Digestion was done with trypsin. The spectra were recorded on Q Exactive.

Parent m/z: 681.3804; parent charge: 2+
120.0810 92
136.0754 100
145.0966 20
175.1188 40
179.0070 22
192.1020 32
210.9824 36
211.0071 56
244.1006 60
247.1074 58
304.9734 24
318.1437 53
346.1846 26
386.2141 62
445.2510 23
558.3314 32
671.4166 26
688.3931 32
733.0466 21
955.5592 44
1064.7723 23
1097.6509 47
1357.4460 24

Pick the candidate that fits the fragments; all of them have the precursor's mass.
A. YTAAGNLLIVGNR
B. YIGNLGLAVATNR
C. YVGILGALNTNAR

Best fit: A

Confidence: very strong, 99%
Ion assignments: 136.0754 [Imm-Y], 175.1188 [y1], 247.1074 [b2-H2O], 318.1437 [b3-H2O], 346.1846 [y3], 445.2510 [y4], 558.3314 [y5], 671.4166 [y6], 955.5592 [y9], 1097.6509 [y11]